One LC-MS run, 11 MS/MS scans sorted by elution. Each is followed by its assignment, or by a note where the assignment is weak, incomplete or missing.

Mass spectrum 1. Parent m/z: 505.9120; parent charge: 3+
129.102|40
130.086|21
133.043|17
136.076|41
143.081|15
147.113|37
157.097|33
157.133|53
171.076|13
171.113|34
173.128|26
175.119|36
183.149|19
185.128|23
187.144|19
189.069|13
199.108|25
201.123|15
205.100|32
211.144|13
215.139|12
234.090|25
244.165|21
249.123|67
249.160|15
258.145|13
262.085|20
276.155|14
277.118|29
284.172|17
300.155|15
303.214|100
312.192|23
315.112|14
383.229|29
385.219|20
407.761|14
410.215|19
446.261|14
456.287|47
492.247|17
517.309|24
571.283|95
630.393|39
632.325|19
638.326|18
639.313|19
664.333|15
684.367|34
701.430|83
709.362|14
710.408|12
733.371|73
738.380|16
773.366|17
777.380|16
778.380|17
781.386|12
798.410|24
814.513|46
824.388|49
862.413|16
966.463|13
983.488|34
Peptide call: C[Carbamidomethyl]TASLGGANLGETHK - confident, 99%
Calculated monoisotopic mass: 1514.7147 Da | Share of listed intensity explained: 30% | Neutral mass: 1514.714 Da | Residues whose order the peaks leave open: C1-T2, A3-L5, G6-A8, G11-E12
Labelled peaks: 571.283 [y5] | 249.123 [y4-NH3 2+] | 129.102 [y1-H2O] | 147.113 [y1] | 983.488 [y10] | 684.367 [y6] | 234.090 [a2] | 798.410 [y7] | 130.086 [y1-NH3] | 262.085 [b2] | 385.219 [y3] | 284.172 [y2] | 492.247 [y10 2+] | 133.043 [a1] | 300.155 [internal-LGE] | 315.112 [b3-H2O] | 258.145 [internal-SLG] | 966.463 [y10-NH3] | 781.386 [y7-NH3]
Looks chimeric with: TPIAIVDKR (2+, m/z 506.81): 175.119 [y1] | 199.108 [b2] | 303.214 [y2] | 312.192 [b3] | 383.229 [b4] | 517.309 [y4] | 630.393 [y5] | 701.430 [y6] | 710.408 [b7] | 814.513 [y7]

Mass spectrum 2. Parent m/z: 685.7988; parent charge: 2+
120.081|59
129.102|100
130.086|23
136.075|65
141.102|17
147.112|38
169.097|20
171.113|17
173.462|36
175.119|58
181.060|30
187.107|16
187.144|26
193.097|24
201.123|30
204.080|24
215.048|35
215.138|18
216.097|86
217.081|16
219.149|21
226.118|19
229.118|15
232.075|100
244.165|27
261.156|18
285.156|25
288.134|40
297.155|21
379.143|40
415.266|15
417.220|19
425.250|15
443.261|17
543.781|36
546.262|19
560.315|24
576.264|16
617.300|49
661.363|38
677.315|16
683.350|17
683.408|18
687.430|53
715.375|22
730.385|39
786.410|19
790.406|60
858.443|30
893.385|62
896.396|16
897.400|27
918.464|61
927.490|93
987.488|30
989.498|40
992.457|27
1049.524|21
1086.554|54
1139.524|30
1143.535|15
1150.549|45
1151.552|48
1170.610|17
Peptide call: AC[Carbamidomethyl]FVSETADENK - confident, 99%
Calculated monoisotopic mass: 1369.5820 Da | Share of listed intensity explained: 25% | Neutral mass: 1369.583 Da | Residues whose order the peaks leave open: A1-C2, S5-E6, A8-E10
Labelled peaks: 232.075 [b2] | 129.102 [y1-H2O] | 893.385 [y8] | 120.081 [Imm-F] | 379.143 [b3] | 147.112 [y1] | 1139.524 [y10] | 992.457 [y9] | 204.080 [a2] | 130.086 [y1-NH3] | 261.156 [y2] | 576.264 [y5] | 677.315 [y6]

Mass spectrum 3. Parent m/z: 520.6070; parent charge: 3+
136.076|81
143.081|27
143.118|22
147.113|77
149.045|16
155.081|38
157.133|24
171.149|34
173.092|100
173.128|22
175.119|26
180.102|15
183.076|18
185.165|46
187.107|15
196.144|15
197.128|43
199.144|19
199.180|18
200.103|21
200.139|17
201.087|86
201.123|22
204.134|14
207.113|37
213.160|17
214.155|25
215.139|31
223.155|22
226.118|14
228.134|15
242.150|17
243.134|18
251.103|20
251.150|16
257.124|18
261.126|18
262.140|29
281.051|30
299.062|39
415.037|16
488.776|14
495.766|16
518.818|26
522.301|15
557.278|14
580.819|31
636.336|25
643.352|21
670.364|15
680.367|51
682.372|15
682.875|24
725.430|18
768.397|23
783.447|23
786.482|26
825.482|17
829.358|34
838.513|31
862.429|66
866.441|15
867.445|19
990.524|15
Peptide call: AEAQGIKPQEFVDK - fairly confident, 90%
Calculated monoisotopic mass: 1558.7991 Da | Share of listed intensity explained: 30% | Neutral mass: 1558.799 Da | Residues whose order the peaks leave open: A1-E2, A3-Q4, G5-I6, P8-V12
Labelled peaks: 173.092 [a2] | 201.087 [b2] | 147.113 [y1] | 862.429 [y7] | 680.367 [y12 2+] | 580.819 [y10 2+] | 262.140 [y2] | 636.336 [y11-NH3 2+] | 183.076 [b2-H2O] | 257.124 [internal-AQG] | 495.766 [y8 2+] | 990.524 [y8]

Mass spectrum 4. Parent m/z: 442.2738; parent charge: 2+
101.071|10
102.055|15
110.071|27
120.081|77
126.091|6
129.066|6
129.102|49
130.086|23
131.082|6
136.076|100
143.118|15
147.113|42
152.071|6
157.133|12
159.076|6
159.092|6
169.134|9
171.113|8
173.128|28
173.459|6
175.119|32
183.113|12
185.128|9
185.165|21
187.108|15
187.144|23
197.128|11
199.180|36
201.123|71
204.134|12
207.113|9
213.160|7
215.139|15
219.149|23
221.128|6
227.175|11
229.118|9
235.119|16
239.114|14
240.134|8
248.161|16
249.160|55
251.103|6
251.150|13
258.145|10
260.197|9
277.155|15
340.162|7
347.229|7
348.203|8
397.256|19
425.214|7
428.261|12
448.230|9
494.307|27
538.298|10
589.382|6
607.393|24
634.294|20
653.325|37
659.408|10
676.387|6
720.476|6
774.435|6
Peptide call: YILPHLK - fairly confident, 95%
Calculated monoisotopic mass: 882.5327 Da | Share of listed intensity explained: 35% | Neutral mass: 882.533 Da | Residues whose order the peaks leave open: none
Labelled peaks: 136.076 [Imm-Y] | 249.160 [a2] | 129.102 [y1-H2O] | 147.113 [y1] | 494.307 [y4] | 110.071 [Imm-H] | 607.393 [y5] | 130.086 [y1-NH3] | 397.256 [y3] | 277.155 [b2] | 260.197 [y2] | 348.203 [internal-LPH] | 720.476 [y6]

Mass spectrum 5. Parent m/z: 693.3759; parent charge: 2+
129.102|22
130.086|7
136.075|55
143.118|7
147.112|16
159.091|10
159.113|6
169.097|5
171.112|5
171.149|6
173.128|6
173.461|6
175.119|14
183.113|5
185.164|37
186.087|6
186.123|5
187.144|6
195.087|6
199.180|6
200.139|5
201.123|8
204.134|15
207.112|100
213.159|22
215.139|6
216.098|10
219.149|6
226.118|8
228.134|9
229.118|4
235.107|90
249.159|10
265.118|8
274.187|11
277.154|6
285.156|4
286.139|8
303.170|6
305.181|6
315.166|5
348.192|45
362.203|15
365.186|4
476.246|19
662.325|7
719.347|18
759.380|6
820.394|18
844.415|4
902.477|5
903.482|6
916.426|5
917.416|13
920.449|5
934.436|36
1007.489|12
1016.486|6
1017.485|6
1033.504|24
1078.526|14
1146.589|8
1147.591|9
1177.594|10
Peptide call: KGELTEILHSMK - tentative, 55%; GERVALIGNNGTGK - doubtful, 10%; none of these - doubtful, 35%
Another sequence also explains some of the peaks.
Neutral mass: 1384.737 Da
Labelled peaks (top candidate): 129.102 [y1-H2O] | 147.112 [y1] | 130.086 [y1-NH3] | 186.123 [b2] | 315.166 [b3] | 169.097 [b2-NH3] | 365.186 [y3]

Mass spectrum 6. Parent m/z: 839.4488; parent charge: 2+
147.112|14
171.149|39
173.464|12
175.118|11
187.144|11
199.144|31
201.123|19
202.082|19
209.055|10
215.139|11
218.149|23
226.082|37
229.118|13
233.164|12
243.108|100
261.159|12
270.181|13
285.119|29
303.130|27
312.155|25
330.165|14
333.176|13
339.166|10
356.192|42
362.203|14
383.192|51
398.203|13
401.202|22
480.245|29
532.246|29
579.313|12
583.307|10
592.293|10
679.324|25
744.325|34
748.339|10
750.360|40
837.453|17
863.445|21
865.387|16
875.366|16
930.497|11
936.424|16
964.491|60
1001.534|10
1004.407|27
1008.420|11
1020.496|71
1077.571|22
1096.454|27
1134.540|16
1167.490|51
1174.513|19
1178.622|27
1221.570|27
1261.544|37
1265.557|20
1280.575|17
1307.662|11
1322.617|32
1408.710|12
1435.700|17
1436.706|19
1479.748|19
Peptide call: VVATETITLASTESGAK - confident, 99%
Calculated monoisotopic mass: 1676.8832 Da | Share of listed intensity explained: 29% | Neutral mass: 1676.883 Da | Residues whose order the peaks leave open: T12-E13, S14-G15
Labelled peaks: 964.491 [y10] | 750.360 [y8] | 171.149 [a2] | 199.144 [b2] | 1178.622 [y12] | 679.324 [y7] | 218.149 [y2] | 401.202 [internal-VATE] | 1077.571 [y11] | 863.445 [y9] | 201.123 [y2-NH3] | 1479.748 [y15] | 147.112 [y1] | 362.203 [y4] | 270.181 [b3] | 1408.710 [y14] | 1307.662 [y13] | 592.293 [y6] | 583.307 [b6-H2O]
Looks chimeric with: SNTISGIEMPDGENGR (2+, m/z 838.88): 175.118 [y1] | 202.082 [b2] | 303.130 [b3] | 532.246 [y5] | 744.325 [y7] | 875.366 [y8] | 1004.407 [y9] | 1174.513 [y11] | 1261.544 [y12]

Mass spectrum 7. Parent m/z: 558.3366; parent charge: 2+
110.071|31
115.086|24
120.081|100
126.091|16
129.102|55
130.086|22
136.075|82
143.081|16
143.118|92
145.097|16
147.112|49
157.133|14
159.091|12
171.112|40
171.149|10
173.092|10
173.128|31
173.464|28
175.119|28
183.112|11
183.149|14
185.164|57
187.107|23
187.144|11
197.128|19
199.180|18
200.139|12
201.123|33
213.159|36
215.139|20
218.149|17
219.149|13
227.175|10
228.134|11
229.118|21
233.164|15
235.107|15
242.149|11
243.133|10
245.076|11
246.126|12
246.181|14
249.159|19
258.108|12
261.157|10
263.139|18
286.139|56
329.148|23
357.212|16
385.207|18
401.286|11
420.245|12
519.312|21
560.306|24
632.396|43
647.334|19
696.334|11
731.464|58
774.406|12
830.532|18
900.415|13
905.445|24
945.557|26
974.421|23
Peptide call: GLDVVIVTTAK - confident, 99%
Calculated monoisotopic mass: 1114.6598 Da | Share of listed intensity explained: 37% | Neutral mass: 1114.659 Da | Residues whose order the peaks leave open: G1-L2
Labelled peaks: 143.118 [a2] | 731.464 [y7] | 286.139 [b3] | 129.102 [y1-H2O] | 147.112 [y1] | 632.396 [y6] | 171.112 [b2] | 201.123 [y2-NH3] | 945.557 [y9] | 130.086 [y1-NH3] | 519.312 [y5] | 830.532 [y8] | 385.207 [b4] | 218.149 [y2] | 357.212 [a4] | 200.139 [y2-H2O] | 420.245 [y4]

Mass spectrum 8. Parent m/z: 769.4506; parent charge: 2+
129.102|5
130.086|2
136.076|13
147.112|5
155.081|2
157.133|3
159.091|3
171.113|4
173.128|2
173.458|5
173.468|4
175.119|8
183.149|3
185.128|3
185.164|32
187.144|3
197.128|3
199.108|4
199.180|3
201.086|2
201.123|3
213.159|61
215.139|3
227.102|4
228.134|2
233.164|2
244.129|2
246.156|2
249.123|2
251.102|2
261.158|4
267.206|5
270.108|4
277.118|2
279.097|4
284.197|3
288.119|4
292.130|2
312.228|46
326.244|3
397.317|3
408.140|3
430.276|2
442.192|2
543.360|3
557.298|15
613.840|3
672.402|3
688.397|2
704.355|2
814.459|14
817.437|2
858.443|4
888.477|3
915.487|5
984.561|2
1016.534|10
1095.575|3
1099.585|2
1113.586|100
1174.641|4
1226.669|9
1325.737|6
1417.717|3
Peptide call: VLVIPTNEELAIAR - confident, 99%
Calculated monoisotopic mass: 1536.8875 Da | Share of listed intensity explained: 69% | Neutral mass: 1536.887 Da | Residues whose order the peaks leave open: V1-L2, N7-E8, A11-I12
Labelled peaks: 1113.586 [y10] | 213.159 [b2] | 312.228 [b3] | 185.164 [a2] | 557.298 [y10 2+] | 1016.534 [y9] | 1226.669 [y11] | 175.119 [y1] | 1325.737 [y12] | 915.487 [y8] | 171.113 [internal-PT-CO] | 199.108 [internal-PT] | 613.840 [y11 2+] | 1095.575 [y10-H2O] | 157.133 [internal-LA-CO] | 185.128 [internal-LA] | 672.402 [y6] | 543.360 [y5] | 326.244 [internal-LVI] | 430.276 [y4] | 246.156 [y2] | 442.192 [internal-PTNE]

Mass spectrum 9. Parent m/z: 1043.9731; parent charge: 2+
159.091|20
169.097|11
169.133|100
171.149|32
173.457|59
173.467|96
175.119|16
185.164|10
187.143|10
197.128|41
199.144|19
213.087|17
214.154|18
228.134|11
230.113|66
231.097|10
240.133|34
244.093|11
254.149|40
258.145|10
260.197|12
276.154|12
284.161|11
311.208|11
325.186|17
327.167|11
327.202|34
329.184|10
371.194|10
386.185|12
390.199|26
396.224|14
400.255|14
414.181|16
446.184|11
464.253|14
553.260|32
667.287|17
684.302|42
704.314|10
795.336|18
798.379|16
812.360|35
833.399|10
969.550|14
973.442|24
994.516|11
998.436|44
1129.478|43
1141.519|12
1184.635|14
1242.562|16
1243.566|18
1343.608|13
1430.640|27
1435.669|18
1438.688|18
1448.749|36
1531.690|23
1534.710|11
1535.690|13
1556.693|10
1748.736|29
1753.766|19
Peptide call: AAPVGC[Carbamidomethyl]TSTIMWQMYNEK - confident, 99%
Calculated monoisotopic mass: 2085.9322 Da | Share of listed intensity explained: 37% | Neutral mass: 2085.932 Da | Residues whose order the peaks leave open: A1-P3, E17-K18
Labelled peaks: 998.436 [y7] | 1129.478 [y8] | 684.302 [y5] | 254.149 [internal-PVG] | 812.360 [y6] | 240.133 [b3] | 553.260 [y4] | 1748.736 [y14] | 1430.640 [y11] | 390.199 [y3] | 1531.690 [y12] | 159.091 [Imm-W] | 795.336 [y6-NH3] | 1243.566 [y9 isotope] | 325.186 [internal-APVG] | 1242.562 [y9] | 414.181 [internal-PVGC[Carbamidomethyl]] | 396.224 [b5] | 1343.608 [y10] | 276.154 [y2] | 446.184 [internal-MWQ] | 258.145 [y2-H2O]

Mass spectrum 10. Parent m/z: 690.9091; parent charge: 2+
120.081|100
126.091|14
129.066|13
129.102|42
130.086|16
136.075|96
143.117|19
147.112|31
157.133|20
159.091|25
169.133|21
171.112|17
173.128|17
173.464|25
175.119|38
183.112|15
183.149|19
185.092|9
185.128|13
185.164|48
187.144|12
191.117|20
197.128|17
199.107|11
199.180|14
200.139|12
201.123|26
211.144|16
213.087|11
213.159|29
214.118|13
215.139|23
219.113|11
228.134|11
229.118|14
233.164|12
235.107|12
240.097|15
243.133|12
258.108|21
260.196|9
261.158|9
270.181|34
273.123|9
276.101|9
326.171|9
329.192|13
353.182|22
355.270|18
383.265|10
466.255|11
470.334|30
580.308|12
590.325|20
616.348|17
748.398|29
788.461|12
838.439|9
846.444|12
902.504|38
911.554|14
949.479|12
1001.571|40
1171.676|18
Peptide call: EQLVELAQPLLK - fairly confident, 90%
Calculated monoisotopic mass: 1379.8024 Da | Share of listed intensity explained: 16% | Neutral mass: 1379.804 Da | Residues whose order the peaks leave open: E1-Q2, L3-V4, E5-Q8, P9-L10
Labelled peaks: 129.102 [y1-H2O] | 147.112 [y1] | 470.334 [y4] | 353.182 [b3-H2O] | 258.108 [b2] | 355.270 [y3-H2O] | 130.086 [y1-NH3] | 240.097 [b2-H2O] | 911.554 [y8] | 260.196 [y2]

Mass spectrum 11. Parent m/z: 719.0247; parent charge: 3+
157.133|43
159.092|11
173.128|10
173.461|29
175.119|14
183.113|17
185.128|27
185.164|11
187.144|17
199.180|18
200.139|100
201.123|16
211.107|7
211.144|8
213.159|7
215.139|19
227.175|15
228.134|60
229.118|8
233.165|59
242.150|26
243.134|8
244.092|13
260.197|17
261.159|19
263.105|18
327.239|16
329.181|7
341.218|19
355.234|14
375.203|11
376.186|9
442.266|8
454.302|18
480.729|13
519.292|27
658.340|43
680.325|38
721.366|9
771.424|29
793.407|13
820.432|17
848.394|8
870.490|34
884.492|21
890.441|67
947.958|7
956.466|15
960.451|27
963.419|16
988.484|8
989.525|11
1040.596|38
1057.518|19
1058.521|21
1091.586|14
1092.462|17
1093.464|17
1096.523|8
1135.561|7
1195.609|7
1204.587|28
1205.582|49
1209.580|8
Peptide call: FLDPPLHEFVPTEEEDIK - fairly confident, 90%
Calculated monoisotopic mass: 2154.0521 Da | Share of listed intensity explained: 18% | Neutral mass: 2154.052 Da | Residues whose order the peaks leave open: F1-L2, P4-H7, E8-V10, P11-D16, I17-K18
Labelled peaks: 890.441 [y15 2+] | 233.165 [a2] | 960.451 [y8] | 261.159 [b2] | 260.197 [y2] | 820.432 [b7] | 480.729 [y8 2+] | 376.186 [b3] | 1195.609 [b10] | 947.958 [y16 2+]

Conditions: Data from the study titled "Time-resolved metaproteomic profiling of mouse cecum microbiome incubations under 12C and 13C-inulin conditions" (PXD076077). Mouse cecal microbial communities were incubated anaerobically in diluted medium with inulin, either unlabeled or uniformly 13C-labeled, to trace substrate assimilation into proteins by proteomic stable isotope probing. Samples were taken over a 24-hour time course (0–24 h) with biological replicates and analysed by label-free metaproteomics. Cecal microbial cells incubated anaerobically at 37 °C in 10-fold diluted Gifu medium with 4 g/l inulin or U-13C-inulin; proteins trypsin-digested; label-free DDA LC-MS/MS on Orbitrap Fusion. Digest: trypsin. Acquired on Orbitrap Fusion with HCD.